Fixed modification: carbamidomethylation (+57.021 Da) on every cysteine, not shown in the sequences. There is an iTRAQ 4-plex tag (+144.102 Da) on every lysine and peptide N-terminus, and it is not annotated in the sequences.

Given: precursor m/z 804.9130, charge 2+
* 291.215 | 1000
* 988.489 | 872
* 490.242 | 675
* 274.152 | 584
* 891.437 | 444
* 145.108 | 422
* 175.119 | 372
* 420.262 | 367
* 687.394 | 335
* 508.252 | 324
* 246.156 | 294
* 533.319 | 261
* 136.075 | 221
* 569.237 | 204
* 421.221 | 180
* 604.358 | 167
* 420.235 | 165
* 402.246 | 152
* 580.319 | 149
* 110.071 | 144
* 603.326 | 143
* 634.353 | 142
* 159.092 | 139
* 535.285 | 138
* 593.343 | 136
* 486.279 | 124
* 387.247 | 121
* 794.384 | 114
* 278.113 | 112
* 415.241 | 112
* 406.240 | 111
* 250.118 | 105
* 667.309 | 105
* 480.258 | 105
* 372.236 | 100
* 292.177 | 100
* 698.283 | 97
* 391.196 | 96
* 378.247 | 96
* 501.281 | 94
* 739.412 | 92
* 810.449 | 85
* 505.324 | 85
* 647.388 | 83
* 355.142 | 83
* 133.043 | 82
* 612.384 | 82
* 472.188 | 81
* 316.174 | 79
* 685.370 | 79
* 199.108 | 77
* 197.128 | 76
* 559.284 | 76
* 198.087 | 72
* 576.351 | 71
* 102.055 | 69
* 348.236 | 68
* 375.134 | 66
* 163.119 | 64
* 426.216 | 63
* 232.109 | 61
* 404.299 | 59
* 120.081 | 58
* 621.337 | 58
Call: EFSLPPCVDEK
Certainty: 99%
Mods: only the fixed ones | Molecular formula: C66[13C]6H113N15[15N]2O22S | Calculated mass: 1607.8109 Da | Precursor mass error: +0.4 ppm | Bonds covered: 10 of 10 | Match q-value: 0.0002 | Source protein: Outer dense fiber protein 1 (Odf1, Q61999) | Location: 160-170 | Measured neutral mass: 1607.811 Da | Order taken from the database: none
Interpreted peaks:
102.055: immonium E
120.081: immonium F
133.043: immonium C(cam)
145.108: intact tag
246.156: a(1)
274.152: b(1)
291.215: y(1)
355.142: internal PPC
375.134: internal CVD
402.246: y(2)-H2O
420.262: y(2)
421.221: b(2)
472.188: internal PCVD
480.258: a(3)
490.242: b(3)-H2O
508.252: b(3)
535.285: y(3)
569.237: internal PPCVD
593.343: a(4)
603.326: b(4)-H2O
621.337: b(4)
634.353: y(4)
698.283: internal PPCVDE
794.384: y(5)
891.437: y(6)
988.489: y(7)

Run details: Sample from Mus musculus. The proteins had been digested by trypsin. Recorded on Q Exactive.